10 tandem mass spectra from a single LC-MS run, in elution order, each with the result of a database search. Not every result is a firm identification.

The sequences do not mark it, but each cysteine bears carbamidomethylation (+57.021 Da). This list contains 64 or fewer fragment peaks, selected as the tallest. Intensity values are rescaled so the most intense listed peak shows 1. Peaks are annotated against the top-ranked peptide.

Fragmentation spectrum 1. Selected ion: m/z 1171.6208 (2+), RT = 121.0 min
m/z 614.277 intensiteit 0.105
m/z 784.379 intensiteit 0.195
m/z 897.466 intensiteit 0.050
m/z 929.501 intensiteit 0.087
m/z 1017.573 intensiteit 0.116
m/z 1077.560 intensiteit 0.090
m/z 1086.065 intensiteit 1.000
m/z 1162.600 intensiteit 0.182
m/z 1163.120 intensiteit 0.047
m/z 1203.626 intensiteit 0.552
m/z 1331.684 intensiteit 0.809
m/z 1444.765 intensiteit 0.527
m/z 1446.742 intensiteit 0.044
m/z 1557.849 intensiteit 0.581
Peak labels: {"1017.573": "y10", "1203.626": "y12", "1331.684": "y13", "1444.765": "y14", "1557.849": "y15", "929.501": "y18^2+", "1086.065": "y21^2+", "784.379": "b8", "897.466": "b9", "1077.560": "y21-NH3^2+", "1162.600": "p-NH3^2+", "614.277": "int(PTDSNV)"}
First choice: VAPTDSNVLIQGESGTGKELVAR via the M+1 peak (prob. 90%)
Elemental formula: C99H169N29O36

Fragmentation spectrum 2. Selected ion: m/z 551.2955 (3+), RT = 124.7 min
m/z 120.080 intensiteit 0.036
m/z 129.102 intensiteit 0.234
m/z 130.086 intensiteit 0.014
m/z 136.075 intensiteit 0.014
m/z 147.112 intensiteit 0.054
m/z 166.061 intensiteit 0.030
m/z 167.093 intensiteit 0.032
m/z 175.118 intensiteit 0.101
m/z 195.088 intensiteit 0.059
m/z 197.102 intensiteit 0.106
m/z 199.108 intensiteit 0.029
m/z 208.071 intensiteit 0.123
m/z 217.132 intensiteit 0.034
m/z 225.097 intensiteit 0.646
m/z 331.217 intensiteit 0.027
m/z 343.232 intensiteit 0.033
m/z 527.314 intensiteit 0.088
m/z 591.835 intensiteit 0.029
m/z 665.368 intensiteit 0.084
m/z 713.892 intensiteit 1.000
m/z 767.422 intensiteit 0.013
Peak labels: {"175.118": "y1", "331.217": "y2", "527.314": "y9^2+", "591.835": "y10^2+", "665.368": "y11^2+", "713.892": "y12^2+", "225.097": "b2", "767.422": "y6-NH3", "197.102": "a2", "120.080": "immonium F"}
First choice: SHPFEGIVPNLERR via the M+1 peak (prob. 90%)
Elemental formula: C73H115N23O21

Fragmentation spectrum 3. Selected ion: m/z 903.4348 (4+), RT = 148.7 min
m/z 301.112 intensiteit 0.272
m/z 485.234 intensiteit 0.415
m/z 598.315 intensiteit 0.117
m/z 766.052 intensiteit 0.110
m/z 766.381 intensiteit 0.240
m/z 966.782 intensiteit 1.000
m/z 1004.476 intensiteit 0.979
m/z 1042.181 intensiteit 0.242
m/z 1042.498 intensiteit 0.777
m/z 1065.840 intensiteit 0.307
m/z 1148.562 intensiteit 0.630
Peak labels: {"1042.498": "y8", "1148.562": "y18^2+", "766.052": "y18^3+", "966.782": "y23^3+", "1004.476": "y24^3+", "1042.181": "y25^3+", "1065.840": "y26^3+", "301.112": "b3", "485.234": "b5", "598.315": "b6", "766.381": "y18^3+ 13C"}
First choice: GDQLAIIWEGDDPSEHRNITYRELHEQVCK via the M+2 peak (prob. 60%); else other (prob. 40%)

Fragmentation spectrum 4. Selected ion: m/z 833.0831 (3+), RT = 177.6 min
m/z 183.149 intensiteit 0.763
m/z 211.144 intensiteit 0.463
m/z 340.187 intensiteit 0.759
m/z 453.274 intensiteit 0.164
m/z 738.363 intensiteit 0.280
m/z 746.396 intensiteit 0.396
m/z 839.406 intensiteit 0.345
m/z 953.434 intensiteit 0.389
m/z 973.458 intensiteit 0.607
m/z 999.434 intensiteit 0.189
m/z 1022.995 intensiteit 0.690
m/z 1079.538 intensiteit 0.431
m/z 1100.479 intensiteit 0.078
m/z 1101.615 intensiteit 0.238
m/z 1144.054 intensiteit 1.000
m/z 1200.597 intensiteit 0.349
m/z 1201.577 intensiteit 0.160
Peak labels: {"738.363": "y6", "839.406": "y7", "999.434": "y8", "1100.479": "y9", "973.458": "y17^2+", "1079.538": "y19^2+", "1144.054": "y20^2+", "1200.597": "y21^2+", "211.144": "b2", "340.187": "b3", "453.274": "b4", "183.149": "a2"}
First choice: PLEIVGLRDTTTTTCTGVEMFR (prob. 90%)
Elemental formula: C106H177N29O36S2
Peptide ends: one end was not made by the enzyme

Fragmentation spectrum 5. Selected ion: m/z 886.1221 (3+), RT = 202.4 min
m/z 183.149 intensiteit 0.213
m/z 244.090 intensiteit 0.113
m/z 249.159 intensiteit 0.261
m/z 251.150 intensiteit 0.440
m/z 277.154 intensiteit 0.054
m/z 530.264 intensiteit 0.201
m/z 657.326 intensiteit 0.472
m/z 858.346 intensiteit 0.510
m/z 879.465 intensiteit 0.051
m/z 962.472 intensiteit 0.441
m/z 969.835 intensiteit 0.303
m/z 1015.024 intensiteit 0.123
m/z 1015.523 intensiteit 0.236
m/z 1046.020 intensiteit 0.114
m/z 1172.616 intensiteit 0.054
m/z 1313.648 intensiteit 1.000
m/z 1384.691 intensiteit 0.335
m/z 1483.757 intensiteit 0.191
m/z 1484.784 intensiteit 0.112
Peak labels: {"1313.648": "y10", "657.326": "y10^2+", "1384.691": "y11", "1483.757": "y12", "277.154": "b2", "962.472": "b8", "530.264": "b9^2+", "1172.616": "b10", "249.159": "a2"}
First choice: LYADKGWQPIVAPEMEFYLTKR via the M+1 peak (prob. 90%)
Elemental formula: C125H187N29O33S

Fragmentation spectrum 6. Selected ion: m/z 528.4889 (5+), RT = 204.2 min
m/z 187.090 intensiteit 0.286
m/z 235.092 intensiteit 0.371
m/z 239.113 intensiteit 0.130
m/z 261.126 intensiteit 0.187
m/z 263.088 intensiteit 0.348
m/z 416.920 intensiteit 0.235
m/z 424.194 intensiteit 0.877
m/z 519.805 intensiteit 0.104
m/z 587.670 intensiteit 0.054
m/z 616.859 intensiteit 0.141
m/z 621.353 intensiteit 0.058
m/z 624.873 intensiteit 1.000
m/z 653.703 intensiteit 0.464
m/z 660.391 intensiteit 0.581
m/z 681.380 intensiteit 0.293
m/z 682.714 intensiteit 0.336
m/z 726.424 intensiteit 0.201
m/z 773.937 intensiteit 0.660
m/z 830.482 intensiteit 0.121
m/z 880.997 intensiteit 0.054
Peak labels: {"616.859": "y10^2+", "681.380": "y11^2+", "773.937": "y13^2+", "830.482": "y14^2+", "880.997": "y15^2+", "587.670": "y15^3+", "621.353": "y16^3+", "653.703": "y17^3+", "682.714": "y18^3+", "239.113": "b2", "424.194": "b4", "261.126": "b5^2+"}
First choice: THGQPASPTTLGKELANVVYRLER via the M+1 peak (prob. 90%)
Elemental formula: C115H189N35O36

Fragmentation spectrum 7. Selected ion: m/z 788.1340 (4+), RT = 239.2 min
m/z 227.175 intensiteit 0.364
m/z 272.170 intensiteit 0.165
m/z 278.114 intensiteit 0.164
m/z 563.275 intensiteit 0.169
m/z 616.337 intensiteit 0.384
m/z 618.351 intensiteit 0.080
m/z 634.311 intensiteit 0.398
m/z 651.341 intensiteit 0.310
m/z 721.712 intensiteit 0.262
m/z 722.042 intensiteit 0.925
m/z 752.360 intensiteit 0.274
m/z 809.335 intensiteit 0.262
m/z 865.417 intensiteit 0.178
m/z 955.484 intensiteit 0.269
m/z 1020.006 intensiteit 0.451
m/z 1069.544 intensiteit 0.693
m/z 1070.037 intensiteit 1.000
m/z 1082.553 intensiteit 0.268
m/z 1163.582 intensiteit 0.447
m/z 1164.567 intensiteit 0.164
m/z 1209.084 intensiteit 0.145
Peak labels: {"752.360": "y7", "1163.582": "y11", "278.114": "b2", "865.417": "b7"}
First choice: YNITPEFFVQVGAFEQNPSNLETGNGFK via the M+2 peak (prob. 40%); else YNLTPEFFAQVGVFEQNPSNLETGNGFK via the M+2 peak (prob. 15%); else other (prob. 45%)

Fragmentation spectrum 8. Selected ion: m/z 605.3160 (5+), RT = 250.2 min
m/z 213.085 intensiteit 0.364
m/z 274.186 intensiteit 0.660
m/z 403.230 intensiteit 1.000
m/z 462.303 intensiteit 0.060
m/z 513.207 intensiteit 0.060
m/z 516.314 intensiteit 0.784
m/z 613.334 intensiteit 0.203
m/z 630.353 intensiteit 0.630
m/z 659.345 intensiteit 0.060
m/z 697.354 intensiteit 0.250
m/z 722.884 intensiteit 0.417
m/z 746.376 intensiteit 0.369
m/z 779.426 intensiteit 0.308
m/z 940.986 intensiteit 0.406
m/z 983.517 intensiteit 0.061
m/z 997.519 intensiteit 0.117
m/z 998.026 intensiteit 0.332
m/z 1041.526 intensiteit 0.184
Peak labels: {"274.186": "y2", "403.230": "y3", "516.314": "y4", "630.353": "y5", "940.986": "b17^2+", "997.519": "b18^2+", "613.334": "y5-NH3", "213.085": "int(PD)", "513.207": "int(PDWN)", "998.026": "b18^2+ 13C"}
First choice: ADAPKVTDEELAELIREIPDWNIEVR via the M+1 peak (prob. 60%); else other (prob. 40%)

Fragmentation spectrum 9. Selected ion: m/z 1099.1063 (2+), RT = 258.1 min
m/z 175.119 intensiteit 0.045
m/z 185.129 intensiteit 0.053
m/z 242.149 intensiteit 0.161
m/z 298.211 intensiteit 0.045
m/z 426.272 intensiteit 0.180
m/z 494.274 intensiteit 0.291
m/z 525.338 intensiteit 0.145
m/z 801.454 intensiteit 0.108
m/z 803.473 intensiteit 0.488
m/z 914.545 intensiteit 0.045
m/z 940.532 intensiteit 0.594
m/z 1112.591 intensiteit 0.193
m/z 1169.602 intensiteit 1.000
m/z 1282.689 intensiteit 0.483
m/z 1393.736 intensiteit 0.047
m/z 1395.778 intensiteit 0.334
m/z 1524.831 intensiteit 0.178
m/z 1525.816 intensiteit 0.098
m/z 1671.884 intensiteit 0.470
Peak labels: {"175.119": "y1", "494.274": "y4", "803.473": "y7", "940.532": "y8", "1112.591": "y10", "1169.602": "y11", "1282.689": "y12", "1395.778": "y13", "1524.831": "y14", "1671.884": "y15", "185.129": "b2", "298.211": "b3", "426.272": "b4", "525.338": "b5", "801.454": "b7", "914.545": "b8", "1393.736": "b13", "242.149": "int(LQ)"}
First choice: ALLQVFELLGGDHPLVGVYR via the M+1 peak (prob. 99%)
Elemental formula: C103H162N26O27

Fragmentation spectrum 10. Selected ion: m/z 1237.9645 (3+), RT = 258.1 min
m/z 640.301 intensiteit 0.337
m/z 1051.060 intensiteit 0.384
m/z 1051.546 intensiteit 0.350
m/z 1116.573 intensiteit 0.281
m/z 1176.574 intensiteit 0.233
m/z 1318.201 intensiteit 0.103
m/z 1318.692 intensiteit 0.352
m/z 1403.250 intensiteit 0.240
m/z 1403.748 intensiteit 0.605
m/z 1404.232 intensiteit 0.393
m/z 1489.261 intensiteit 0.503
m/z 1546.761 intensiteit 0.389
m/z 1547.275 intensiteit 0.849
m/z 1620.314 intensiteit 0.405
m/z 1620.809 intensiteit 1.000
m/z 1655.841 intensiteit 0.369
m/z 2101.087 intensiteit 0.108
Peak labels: {"640.301": "y6", "1116.573": "y10", "2101.087": "y19", "1051.060": "y19^2+", "1318.201": "y24^2+", "1403.250": "y26^2+", "1489.261": "y28^2+", "1546.761": "y29^2+", "1620.314": "y30^2+", "1655.841": "y31^2+", "1318.692": "y24^2+ 13C", "1403.748": "y26^2+ 13C", "1547.275": "y29^2+ 13C", "1620.809": "y30^2+ 13C"}
First choice: ALGSAAFDGDGLATYAKPFVDKGELVSYLLGTYSGR via the M+2 peak (prob. 90%)
Elemental formula: C169H257N41O53

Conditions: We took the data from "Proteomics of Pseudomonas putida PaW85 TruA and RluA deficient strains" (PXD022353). Organism: Pseudomonas putida KT2440. The study asks how loss of the tRNA pseudouridine synthases TruA or RluA changes the proteome of Pseudomonas putida, in relation to an elevated mutation frequency. Wild-type, truA deletion and rluA deletion strains were grown in three independent cultures each to mid-log phase and compared by label-free whole-cell proteomics. Recorded for this sample: strain: PaW85 (KT2440 isogenic); material: whole cells; genotype: wild type; medium: M9 glucose + casamino acids; time: mid-log phase. The sample was digested using trypsin. The instrument used was LTQ Orbitrap XL.